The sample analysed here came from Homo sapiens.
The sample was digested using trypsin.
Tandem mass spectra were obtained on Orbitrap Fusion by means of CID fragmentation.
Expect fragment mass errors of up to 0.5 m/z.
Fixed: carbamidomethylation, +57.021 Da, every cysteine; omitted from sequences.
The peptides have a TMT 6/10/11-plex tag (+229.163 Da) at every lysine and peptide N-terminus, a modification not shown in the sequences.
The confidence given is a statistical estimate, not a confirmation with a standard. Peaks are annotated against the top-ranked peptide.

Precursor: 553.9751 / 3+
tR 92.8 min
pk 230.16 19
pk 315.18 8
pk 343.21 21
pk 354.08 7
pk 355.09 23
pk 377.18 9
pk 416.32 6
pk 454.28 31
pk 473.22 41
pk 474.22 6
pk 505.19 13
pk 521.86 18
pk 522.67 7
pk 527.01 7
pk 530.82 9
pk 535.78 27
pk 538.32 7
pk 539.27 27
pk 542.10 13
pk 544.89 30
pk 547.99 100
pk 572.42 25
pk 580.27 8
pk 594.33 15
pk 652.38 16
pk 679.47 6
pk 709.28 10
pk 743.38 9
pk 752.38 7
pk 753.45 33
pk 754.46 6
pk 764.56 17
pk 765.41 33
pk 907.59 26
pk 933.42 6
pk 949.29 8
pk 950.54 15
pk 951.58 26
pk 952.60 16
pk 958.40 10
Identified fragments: 416.32 = y3; 473.22 = y4; 572.42 = y5; 709.28 = y6; 355.09 = y6++; 907.59 = y8; 454.28 = y8++; 377.18 = b1; 652.38 = b3; 753.45 = b4; 951.58 = b6; 544.89 = b7++; 594.33 = b8++; 679.47 = b10++; 743.38 = b11++; 933.42 = b6-H2O; 535.78 = b7-H2O++; 505.19 = b2 or y9++; 547.99 = precursor-H2O+++; 474.22 = y4 isotope; 754.46 = b4 isotope; 952.60 = b6 isotope
Possible peptides:
1. FQFTPTHVGLQR | 99%
Error: -3.7 ppm; Cleavages seen: 9 of 11; From protein: Protein 4.2 (EPB42, P16452); Location: 652-663; Organism: Homo sapiens; Order taken from the database: Q2-F3, P5-T6